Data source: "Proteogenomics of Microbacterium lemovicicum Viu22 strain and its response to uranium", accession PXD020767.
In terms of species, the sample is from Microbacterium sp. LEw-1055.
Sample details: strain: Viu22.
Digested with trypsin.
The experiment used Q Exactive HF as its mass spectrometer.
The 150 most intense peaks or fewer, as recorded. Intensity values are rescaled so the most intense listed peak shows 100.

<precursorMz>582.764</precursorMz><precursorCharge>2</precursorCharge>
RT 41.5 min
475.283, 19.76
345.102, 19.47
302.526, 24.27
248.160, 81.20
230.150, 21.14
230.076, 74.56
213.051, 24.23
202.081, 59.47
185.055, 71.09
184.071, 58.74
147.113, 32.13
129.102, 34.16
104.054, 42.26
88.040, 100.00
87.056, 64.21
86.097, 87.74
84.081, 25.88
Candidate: NDDMDVNITK 99%
Mods: none
Elemental formula: C46H77N13O20S
Explained intensity: 82%
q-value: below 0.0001
Order taken from the database: N1-D2, M4-V6, N7-I8
Identified fragments: 84.081 immonium K-NH3, 86.097 immonium L/I, 87.056 a1, 88.040 immonium D, 104.054 immonium M, 129.102 y1-H2O, 147.113 y1, 202.081 a2, 213.051 b2-NH3, 230.076 b2, 230.150 y2-H2O, 248.160 y2, 345.102 b3, 475.283 y4